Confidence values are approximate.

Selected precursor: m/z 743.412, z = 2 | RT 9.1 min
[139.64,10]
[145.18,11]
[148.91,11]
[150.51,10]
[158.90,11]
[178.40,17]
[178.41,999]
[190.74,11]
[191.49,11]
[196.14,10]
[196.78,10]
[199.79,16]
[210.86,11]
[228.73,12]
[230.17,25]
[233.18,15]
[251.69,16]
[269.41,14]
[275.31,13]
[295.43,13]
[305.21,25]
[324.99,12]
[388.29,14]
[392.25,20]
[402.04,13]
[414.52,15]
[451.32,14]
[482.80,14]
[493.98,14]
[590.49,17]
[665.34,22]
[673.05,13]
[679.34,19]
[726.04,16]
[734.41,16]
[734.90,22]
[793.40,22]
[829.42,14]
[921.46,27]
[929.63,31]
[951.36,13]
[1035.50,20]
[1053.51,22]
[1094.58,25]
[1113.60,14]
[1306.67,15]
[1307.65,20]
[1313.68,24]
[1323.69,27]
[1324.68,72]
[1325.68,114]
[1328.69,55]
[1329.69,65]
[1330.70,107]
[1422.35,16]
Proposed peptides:
#1 (tmtpro)-SSGEQQNK(tmtpro): 90%
Modifications: a TMTpro tag on the N-terminus and a TMTpro tag on K8 | Chemical formula: C49[13C]14H106N14[15N]4O22 | Organism: Homo sapiens | Precursor neutral mass: 1484.809 Da
Fragment ions:
305.21	tag ion
392.25	b1+
451.32	y1+
665.34	b4+
734.41	prec-H2O++
734.90	prec-NH3++
793.40	b5+
921.46	b6+
1035.50	b7+
1094.58	y7+

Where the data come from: Sample organism: Homo sapiens. The sample: strain: HCT116; material: cell lysate; extract: soluble fraction after 48-58 °C heat gradient; multiplexed treatments: water control, O-acetyl-ADP-ribose, ADP-ribose, nicotinamide, NAD, AMP (1 mM each). For digestion, trypsin was used. Data were collected with HCD fragmentation on Orbitrap Fusion Lumos.